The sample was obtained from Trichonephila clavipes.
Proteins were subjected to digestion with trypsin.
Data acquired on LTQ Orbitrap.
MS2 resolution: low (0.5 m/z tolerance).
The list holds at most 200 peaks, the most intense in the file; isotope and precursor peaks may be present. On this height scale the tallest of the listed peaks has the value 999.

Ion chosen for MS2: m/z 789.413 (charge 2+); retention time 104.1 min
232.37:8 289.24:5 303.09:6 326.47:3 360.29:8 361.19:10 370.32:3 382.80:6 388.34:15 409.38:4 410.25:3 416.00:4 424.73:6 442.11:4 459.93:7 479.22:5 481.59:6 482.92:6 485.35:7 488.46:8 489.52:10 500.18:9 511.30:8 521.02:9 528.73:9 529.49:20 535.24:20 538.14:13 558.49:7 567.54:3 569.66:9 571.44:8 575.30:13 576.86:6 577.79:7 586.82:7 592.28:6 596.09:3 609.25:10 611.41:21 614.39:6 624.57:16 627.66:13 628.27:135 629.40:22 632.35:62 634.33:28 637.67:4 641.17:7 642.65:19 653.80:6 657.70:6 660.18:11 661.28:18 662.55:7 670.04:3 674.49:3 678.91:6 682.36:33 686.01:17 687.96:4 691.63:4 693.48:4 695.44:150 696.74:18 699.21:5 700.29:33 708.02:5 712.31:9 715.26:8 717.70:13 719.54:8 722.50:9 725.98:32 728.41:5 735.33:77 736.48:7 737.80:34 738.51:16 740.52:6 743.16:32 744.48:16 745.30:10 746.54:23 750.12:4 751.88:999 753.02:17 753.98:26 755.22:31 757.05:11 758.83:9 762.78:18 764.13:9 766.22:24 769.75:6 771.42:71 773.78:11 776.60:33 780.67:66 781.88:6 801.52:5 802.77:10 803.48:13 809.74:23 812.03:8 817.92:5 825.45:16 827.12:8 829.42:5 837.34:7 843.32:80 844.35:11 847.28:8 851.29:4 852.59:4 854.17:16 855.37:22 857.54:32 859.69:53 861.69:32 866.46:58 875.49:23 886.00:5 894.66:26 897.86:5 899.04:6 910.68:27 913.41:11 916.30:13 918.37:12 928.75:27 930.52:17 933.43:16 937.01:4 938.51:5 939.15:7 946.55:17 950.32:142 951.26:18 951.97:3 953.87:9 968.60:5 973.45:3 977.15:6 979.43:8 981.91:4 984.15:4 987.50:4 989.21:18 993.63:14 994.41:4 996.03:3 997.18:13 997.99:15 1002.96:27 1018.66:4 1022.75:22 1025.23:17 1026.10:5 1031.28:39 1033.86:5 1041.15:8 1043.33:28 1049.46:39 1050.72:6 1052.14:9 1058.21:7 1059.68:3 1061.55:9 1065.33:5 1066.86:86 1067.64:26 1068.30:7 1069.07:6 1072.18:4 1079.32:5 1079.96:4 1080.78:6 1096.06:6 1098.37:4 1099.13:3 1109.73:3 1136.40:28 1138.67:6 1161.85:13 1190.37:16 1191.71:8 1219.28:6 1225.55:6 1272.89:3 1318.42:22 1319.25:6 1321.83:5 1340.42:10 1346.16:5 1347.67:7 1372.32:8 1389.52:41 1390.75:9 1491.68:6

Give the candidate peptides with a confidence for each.
QSAEIVSQSIFQAIG 0.99

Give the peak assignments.
y5 = 535.24, b6 = 628.27, b6 iso1 = 629.40, y7 = 735.33, y7 iso1 = 736.48, b8 = 843.32, b8 iso1 = 844.35, y9 = 950.32, y9 iso1 = 951.26, b10 = 1043.33, y10 = 1049.46, b13 = 1389.52

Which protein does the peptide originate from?
Major ampullate spidroin 1B variant 1 (MaSp1B1, A0A8X6WIH2), residues 1153 to 1167; it is shared, with other genes numbering 1.

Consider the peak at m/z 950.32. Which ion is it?
The ion y9 gives the peak at m/z 950.32; it corresponds to the last 9 residues (SQSIFQAIG), charge 1+.

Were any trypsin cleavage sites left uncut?
None were missed.